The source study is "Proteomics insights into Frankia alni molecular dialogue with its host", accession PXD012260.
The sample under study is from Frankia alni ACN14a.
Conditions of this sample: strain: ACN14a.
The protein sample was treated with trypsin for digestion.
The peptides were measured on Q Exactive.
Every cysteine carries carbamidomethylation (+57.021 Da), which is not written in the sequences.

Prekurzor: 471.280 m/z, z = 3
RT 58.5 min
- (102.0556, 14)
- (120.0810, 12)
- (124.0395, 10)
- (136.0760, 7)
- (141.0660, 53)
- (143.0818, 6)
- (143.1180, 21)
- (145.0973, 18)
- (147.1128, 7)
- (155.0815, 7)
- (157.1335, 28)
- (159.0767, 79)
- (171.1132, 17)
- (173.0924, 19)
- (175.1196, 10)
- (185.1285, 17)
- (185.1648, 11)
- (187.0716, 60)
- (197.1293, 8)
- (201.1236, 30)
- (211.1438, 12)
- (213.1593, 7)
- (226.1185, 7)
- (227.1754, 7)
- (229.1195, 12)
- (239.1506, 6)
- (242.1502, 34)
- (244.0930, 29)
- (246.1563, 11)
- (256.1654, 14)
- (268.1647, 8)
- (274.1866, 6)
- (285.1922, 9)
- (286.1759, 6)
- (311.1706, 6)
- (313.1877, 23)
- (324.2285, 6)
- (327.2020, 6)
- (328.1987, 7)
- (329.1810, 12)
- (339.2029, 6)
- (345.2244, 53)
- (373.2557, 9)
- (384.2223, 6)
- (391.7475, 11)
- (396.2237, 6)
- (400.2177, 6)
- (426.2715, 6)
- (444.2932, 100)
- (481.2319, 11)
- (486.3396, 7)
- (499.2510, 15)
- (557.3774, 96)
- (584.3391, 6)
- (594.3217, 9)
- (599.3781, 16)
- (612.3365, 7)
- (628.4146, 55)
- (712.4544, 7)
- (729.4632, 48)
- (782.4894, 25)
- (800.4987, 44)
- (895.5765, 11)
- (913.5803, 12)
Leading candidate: GEGLAAIATALVVRA (prob. 0.99)
Modifications: none
Chemical formula: C62H110N18O19
Bonds covered: 10 of 14
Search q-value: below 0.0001
Protein: 2-C-methyl-D-erythritol 2,4-cyclodiphosphate synthase (ispF, Q0RBN8)
Organism: Frankia alni
Order not shown by the fragments: G1-E2, L4-A6, R14-A15
Peaks accounted for: 102.0556: Imm-E; 143.0818: internal-AA; 143.1180: internal-GL-CO; 145.0973: internal-AT-CO; 155.0815: internal-AT-H2O; 157.1335: internal-LA-CO; 159.0767: a2+; 171.1132: internal-GL; 173.0924: internal-AT; 185.1285: internal-LA; 185.1648: internal-LV-CO; 187.0716: b2+; 213.1593: internal-LV; 242.1502: internal-GLA; 244.0930: b3+; 246.1563: y2+; 256.1654: internal-LAA; 268.1647: internal-IAT-H2O; 286.1759: internal-IAT; 313.1877: internal-GLAA; 327.2020: internal-AAIA; 328.1987: y3-NH3+; 345.2244: y3+; 391.7475: y8-H2O++; 444.2932: y4+; 499.2510: b6+; 557.3774: y5+; 584.3391: a7+; 594.3217: b7-H2O+; 612.3365: b7+; 628.4146: y6+; 729.4632: y7+; 782.4894: y8-H2O+; 800.4987: y8+; 895.5765: y9-H2O+; 913.5803: y9+